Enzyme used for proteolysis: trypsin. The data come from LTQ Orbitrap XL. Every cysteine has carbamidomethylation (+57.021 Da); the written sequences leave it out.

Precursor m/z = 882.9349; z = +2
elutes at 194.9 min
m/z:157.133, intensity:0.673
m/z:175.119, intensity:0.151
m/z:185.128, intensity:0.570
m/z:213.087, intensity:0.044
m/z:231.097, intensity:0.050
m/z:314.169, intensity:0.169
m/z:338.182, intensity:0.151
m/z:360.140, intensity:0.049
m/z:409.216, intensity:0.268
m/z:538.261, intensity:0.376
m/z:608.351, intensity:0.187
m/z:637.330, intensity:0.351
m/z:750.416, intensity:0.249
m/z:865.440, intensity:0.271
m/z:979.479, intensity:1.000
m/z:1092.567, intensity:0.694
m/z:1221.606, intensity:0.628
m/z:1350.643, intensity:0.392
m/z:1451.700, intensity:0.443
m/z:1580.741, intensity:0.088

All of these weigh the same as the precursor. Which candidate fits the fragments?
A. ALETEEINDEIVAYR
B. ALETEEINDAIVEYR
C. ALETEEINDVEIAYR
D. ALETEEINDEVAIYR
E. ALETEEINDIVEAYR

E fits best. Matched fragment ions of the b and y series: 13 for A, 12 for B, 13 for C, 12 for D and 15 for E.

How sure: high
Fragment annotation:
- 175.119: y1
- 338.182: y2
- 409.216: y3
- 538.261: y4
- 637.330: y5
- 750.416: y6
- 865.440: y7
- 979.479: y8
- 1092.567: y9
- 1221.606: y10
- 1350.643: y11
- 1451.700: y12
- 1580.741: y13
- 185.128: b2
- 314.169: b3
- 157.133: a2
- 213.087: ET-H2O internal
- 231.097: ET internal
- 360.140: ETE internal